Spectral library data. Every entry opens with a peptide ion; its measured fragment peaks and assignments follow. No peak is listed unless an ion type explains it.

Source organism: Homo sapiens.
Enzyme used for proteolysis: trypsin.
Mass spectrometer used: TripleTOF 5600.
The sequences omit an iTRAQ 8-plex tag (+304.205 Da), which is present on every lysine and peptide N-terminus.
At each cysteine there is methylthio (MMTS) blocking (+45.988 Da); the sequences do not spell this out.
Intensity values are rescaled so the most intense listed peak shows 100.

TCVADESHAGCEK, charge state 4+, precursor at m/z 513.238
<peaks>
102.055 (5) = Imm-E
110.072 (52) = Imm-H
305.211 (44) = cleaved tag
336.130 (10) = int(ESH-H2O)
354.140 (6) = int(ESH)
378.266 (4) = a1+
406.256 (28) = b1+
451.319 (39) = y1+
469.172 (7) = int(DESH)
497.738 (8) = y6++
527.257 (17) = a2+
537.245 (13) = b2-H2O+
541.260 (4) = y7++
555.259 (100) = b2+
562.350 (5) = y2-H2O+
580.363 (10) = y2+
626.326 (9) = a3+
654.323 (29) = b3+
786.383 (31) = y4+
857.416 (27) = y5+
994.486 (4) = y6+
1325.581 (12) = y9+
1396.633 (13) = y10+
</peaks>
P(correct): 0.99

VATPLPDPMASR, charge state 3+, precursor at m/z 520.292
<peaks>
175.120 (6) = y1+
183.149 (9) = int(PL-CO)
185.093 (6) = int(PD-CO)
201.106 (5) = int(PM-CO)
211.146 (3) = int(PL)
213.088 (9) = int(PD)
229.100 (7) = int(PM)
245.125 (3) = y2-NH3+
262.153 (1) = y2+
300.139 (6) = int(PMA)
305.211 (9) = cleaved tag
316.159 (2) = y3-NH3+
333.189 (5) = y3+
376.284 (4) = a1+
387.180 (2) = y7++
404.281 (33) = b1+
447.327 (2) = a2+
464.230 (5) = y4+
475.316 (22) = b2+
543.275 (3) = y5-H2O+
544.264 (6) = y5-NH3+
548.369 (2) = a3+
558.354 (39) = b3-H2O+
561.280 (100) = y5+
576.368 (1) = b3+
676.303 (3) = y6+
773.361 (23) = y7+
786.503 (4) = b5+
886.443 (1) = y8+
983.506 (2) = y9+
</peaks>
P(correct): 0.99

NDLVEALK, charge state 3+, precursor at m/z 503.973
<peaks>
102.057 (5) = Imm-E
173.093 (3) = int(EA-CO)
183.079 (2) = int(EA-H2O)
201.089 (2) = int(EA)
201.123 (4) = int(DL-CO)
229.118 (7) = int(DL)
305.211 (8) = cleaved tag
419.260 (13) = b1+
451.317 (83) = y1+
517.253 (2) = b2-NH3+
534.281 (100) = b2+
564.405 (2) = y2+
619.375 (8) = a3+
630.350 (1) = b3-NH3+
635.442 (9) = y3+
647.362 (67) = b3+
746.441 (19) = b4+
764.485 (8) = y4+
863.555 (2) = y5+
875.470 (10) = b5+
946.505 (10) = b6+
</peaks>
P(correct): 0.99